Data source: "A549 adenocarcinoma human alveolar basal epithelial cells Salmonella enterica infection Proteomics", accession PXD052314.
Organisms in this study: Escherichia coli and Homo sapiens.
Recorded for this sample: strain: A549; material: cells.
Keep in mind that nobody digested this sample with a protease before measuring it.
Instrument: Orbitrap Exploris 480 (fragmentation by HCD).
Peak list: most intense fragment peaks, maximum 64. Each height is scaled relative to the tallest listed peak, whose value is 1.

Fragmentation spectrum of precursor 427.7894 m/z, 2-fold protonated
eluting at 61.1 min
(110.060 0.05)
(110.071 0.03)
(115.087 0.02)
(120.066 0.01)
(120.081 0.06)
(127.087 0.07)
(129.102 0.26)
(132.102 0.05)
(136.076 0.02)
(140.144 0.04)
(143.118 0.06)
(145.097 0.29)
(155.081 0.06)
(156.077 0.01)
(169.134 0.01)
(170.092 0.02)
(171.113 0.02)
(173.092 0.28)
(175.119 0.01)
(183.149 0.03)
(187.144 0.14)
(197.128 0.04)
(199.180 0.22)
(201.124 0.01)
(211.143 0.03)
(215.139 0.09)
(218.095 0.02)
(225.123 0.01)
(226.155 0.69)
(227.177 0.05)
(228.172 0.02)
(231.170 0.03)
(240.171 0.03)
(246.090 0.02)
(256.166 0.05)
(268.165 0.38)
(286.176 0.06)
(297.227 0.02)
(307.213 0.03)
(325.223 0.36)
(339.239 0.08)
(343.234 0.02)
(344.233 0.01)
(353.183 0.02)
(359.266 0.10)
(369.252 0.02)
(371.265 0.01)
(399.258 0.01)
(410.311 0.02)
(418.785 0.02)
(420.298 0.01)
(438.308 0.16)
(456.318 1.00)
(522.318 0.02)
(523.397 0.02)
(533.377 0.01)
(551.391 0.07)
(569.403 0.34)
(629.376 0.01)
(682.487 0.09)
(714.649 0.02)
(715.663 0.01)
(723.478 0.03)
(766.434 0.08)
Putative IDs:
* ATIIPKVL - 0.99
Modifications: none
Monoisotopic mass: 853.5637 Da
Precursor error: +0.7 ppm
Bonds covered: 6 of 7
Peak annotations: [(456.318, "y4"), (226.155, "int PK"), (268.165, "b3-H2O"), (325.223, "int PKV"), (569.403, "y5"), (145.097, "a2"), (173.092, "b2"), (199.180, "int II-CO"), (438.308, "y4-H2O"), (187.144, "int TI-CO"), (359.266, "y3"), (682.487, "y6"), (215.139, "int TI"), (339.239, "int IPK"), (155.081, "b2-H2O"), (286.176, "b3"), (227.177, "int II"), (132.102, "y1"), (197.128, "int TI-H2O"), (231.170, "y2"), (211.143, "int IP"), (183.149, "int IP-CO"), (723.478, "b7"), (228.172, "int KV"), (418.785, "prec-H2O++"), (371.265, "a4"), (399.258, "b4")]